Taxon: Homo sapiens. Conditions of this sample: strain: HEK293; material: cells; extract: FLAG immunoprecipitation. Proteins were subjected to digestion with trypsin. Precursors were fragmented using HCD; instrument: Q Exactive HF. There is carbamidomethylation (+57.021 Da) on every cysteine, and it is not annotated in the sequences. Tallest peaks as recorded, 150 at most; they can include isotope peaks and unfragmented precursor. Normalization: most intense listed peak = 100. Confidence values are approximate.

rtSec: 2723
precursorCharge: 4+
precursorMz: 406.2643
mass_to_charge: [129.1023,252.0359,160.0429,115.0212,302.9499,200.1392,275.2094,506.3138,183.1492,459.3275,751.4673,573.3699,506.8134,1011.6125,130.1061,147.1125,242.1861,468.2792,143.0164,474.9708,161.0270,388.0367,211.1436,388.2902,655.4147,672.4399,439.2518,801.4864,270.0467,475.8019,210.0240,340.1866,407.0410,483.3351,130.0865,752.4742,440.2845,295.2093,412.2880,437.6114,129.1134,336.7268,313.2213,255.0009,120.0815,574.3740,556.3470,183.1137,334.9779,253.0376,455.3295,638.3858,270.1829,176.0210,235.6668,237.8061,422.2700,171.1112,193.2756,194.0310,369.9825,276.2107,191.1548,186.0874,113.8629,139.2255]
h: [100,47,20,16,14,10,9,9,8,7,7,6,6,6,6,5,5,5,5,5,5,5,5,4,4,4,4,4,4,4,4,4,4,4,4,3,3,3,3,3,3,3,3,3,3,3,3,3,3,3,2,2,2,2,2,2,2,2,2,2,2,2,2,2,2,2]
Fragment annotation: y1 +K at 147.1125, y2 +K at 275.2094, y3 +I at 388.2902, y4 +A at 459.3275, y5 +N at 573.3699, y6 +V at 672.4399, y6(2+) at 336.7268, y7 +E at 801.4864, y9 +PL at 1011.6125, y9(2+) at 506.3138, y12(2+) +GLK at 655.4147, y13(3+) +L at 474.9708, b2 +AK at 200.1392, b3 +L at 313.2213, b5 +GL at 483.3351, b9(2+) at 475.8019, y1-H2O at 129.1023, y1-NH3 at 130.0865, y5-NH3 at 556.3470, b2-NH3 at 183.1137, b3-H2O at 295.2093, int(PLE) at 340.1866, int(KLGL) at 412.2880, int(PLEV) at 439.2518, int(KPLE) at 468.2792, y1-H2O iso1 at 130.1061, y2 iso1 at 276.2107, y9(2+) iso1 at 506.8134, y5 iso1 at 574.3740
Suggested sequence: AKLGLKPLEVNAIKK
Match confidence: 99%
Next best: none close
Chemical formula: C75H136N20O19 | Backbone bonds with an ion: 11 of 14 | From protein: U4/U6.U5 tri-snRNP-associated protein 1 (SART1, O43290) | Location: 128-142 | Taxon: Homo sapiens | Observed mass: 1621.028 Da | Stretches of unproven order: A1-K2, G4-L5, P7-L8